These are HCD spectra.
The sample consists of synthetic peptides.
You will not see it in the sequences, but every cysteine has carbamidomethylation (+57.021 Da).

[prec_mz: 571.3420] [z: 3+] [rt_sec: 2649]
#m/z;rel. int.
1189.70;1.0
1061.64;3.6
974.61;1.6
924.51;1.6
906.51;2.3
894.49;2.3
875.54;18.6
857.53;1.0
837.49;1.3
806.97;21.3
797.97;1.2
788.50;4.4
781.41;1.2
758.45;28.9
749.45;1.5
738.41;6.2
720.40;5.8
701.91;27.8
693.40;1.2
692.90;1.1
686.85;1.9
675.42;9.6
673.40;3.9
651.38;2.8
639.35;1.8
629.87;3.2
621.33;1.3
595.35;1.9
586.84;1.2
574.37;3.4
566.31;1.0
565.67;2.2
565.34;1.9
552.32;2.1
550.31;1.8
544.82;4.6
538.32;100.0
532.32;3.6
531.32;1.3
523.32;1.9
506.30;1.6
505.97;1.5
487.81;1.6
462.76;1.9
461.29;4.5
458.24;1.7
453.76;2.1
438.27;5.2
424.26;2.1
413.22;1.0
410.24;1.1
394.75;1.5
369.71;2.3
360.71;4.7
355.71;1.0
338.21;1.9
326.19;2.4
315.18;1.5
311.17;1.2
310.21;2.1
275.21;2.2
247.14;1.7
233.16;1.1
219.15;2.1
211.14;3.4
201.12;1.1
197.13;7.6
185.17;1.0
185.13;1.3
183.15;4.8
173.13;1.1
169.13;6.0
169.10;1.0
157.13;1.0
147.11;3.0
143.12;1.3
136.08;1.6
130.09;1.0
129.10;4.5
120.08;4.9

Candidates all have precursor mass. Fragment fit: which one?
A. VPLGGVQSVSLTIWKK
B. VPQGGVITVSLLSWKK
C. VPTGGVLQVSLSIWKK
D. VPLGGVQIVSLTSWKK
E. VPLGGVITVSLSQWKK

Which one? A, VPLGGVQSVSLTIWKK.

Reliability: 99%
Ion assignments: 147.11 y1; 275.21 y2; 461.29 y3; 574.37 y4; 675.42 y5; 338.21 y5^2; 788.50 y6; 394.75 y6^2; 875.54 y7; 438.27 y7^2; 974.61 y8; 487.81 y8^2; 1061.64 y9; 531.32 y9^2; 1189.70 y10; 595.35 y10^2; 673.40 y12^2; 701.91 y13^2; 758.45 y14^2; 505.97 y14^3; 806.97 y15^2; 538.32 y15^3; 197.13 b2; 310.21 b3; 424.26 b5; 523.32 b6; 651.38 b7; 738.41 b8; 837.49 b9; 924.51 b10; 129.10 y1-H2O; 130.09 y1-NH3; 857.53 y7-H2O; 586.84 y10-NH3^2; 692.90 y13-H2O^2; 693.40 y13-NH3^2; 749.45 y14-H2O^2; 797.97 y15-H2O^2; 720.40 b8-H2O; 906.51 b10-H2O; 169.13 a2; 565.34 p-H2O^3; 565.67 p-NH3^3; 173.13 SL-CO internal; 183.15 PL-CO internal; 201.12 SL internal; 211.14 PL internal; 315.18 WK internal; 552.32 PLGGVQ internal; 506.30 y14^3 iso1